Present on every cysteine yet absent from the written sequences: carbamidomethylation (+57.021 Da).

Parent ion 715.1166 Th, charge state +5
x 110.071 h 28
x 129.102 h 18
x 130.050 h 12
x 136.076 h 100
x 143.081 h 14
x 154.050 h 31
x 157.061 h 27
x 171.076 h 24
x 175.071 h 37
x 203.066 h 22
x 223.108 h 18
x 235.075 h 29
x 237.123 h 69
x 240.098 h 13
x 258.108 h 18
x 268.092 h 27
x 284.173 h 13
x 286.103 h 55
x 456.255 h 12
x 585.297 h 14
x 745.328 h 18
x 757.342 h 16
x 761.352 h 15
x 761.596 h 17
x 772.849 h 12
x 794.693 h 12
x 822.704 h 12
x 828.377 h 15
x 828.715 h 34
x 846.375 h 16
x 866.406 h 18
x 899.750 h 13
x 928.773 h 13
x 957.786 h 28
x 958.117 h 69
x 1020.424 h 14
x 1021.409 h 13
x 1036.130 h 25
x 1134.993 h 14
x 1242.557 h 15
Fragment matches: 110.07 = Imm-H; 129.10 = y1-18; 136.08 = Imm-Y; 175.07 = a2; 203.07 = b2; 235.08 = SM[Oxidation] internal; 284.17 = y2; 286.10 = b3-18; 456.26 = y4; 585.30 = y5; 745.33 = y6; 794.69 = y19(3+); 828.38 = y20(3+); 828.72 = y20(3+) isotope; 846.38 = y7; 899.75 = y22(3+); 928.77 = y23(3+); 957.79 = y24(3+); 958.12 = y24(3+) isotope; 1020.42 = y16(2+); 1134.99 = y18(2+)
Potential peptides:
* DSTYSM[Oxidation]SSTLTLTKDEYERHNSYTCEATHK: 90%
Modifications: oxidation on M6 | Molecular formula: C148H227N41O58S2 | Calculated mass: 3570.5515 Da | Error: -1.4 ppm | Backbone bonds with an ion: 13 of 29 | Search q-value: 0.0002

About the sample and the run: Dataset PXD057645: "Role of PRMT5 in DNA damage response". Sample from Homo sapiens. Cleaved with trypsin. The instrument in this experiment was Orbitrap Exploris 240; ions were fragmented by HCD.